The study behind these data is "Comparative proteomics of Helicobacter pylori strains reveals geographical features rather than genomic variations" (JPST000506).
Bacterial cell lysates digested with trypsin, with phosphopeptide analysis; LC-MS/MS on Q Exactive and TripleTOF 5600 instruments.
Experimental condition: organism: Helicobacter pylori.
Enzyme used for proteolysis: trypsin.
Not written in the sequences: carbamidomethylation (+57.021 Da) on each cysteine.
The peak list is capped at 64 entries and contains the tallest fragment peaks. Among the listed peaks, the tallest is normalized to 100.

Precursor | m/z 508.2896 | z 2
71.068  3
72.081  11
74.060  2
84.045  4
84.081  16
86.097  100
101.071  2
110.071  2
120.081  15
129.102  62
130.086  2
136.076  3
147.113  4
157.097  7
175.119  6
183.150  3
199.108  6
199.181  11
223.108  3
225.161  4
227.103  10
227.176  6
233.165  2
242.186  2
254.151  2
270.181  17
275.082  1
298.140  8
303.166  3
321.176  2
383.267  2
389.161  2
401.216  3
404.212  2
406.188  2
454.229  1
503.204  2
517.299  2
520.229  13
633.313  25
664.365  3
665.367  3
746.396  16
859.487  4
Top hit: GVILINCAR (50%) or GVILLNCAR (50%)
Mass alone cannot separate the I and L versions.
Measured neutral mass: 1014.565 Da
Peak labels for the first candidate: 175.119 is y1 +R; 406.188 is y3 +CA; 520.229 is y4 +N; 633.313 is y5 +I; 746.396 is y6 +L; 859.487 is y7 +I; 157.097 is b2 +GV; 270.181 is b3 +I; 383.267 is b4 +L; 389.161 is y3-NH3; 503.204 is y4-NH3; 129.102 is a2; 242.186 is a3; 199.181 is internal IL-CO; 227.176 is internal IL; 275.082 is internal NC; 72.081 is V immonium; 86.097 is L/I immonium